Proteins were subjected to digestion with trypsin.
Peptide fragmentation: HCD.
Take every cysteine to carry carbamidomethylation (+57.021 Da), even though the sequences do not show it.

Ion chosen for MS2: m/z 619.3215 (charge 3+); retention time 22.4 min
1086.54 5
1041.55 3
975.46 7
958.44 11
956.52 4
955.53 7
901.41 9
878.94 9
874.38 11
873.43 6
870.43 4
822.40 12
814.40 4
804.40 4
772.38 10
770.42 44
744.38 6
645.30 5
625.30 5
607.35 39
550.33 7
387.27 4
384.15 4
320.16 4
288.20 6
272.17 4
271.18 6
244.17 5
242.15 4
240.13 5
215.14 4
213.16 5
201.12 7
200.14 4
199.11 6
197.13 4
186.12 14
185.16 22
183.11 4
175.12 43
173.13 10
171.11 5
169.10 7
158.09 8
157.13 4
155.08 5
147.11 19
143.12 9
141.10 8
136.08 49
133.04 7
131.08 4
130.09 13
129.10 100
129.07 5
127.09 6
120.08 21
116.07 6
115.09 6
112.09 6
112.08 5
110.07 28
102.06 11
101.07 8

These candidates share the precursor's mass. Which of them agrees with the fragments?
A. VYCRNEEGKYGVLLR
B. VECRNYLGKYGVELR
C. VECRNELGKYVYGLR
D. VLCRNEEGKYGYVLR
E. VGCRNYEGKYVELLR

Answer: D
b and y ions matched to peaks: 3 for A, 3 for B, 10 for C, 15 for D and 4 for E.

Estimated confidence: confident
Annotation: 102.06 imm(E) | 112.09 imm(R-NH3) | 133.04 imm(C(cam)) | 136.08 imm(Y) | 158.09 y1-NH3 | 175.12 y1 | 185.16 a2 | 186.12 int GK | 213.16 b2 | 271.18 y2-NH3 | 288.20 y2 | 320.16 int GYV | 384.15 int YGY | 387.27 y3 | 550.33 y4 | 607.35 y5 | 625.30 b10^2 | 645.30 b11-NH3^2 | 744.38 a6 | 770.42 y6 | 772.38 b6 | 822.40 y13^2 | 870.43 y14-NH3^2 | 873.43 a7 | 878.94 y14^2 | 901.41 b7 | 955.53 y8 | 958.44 b8 | 1086.54 b9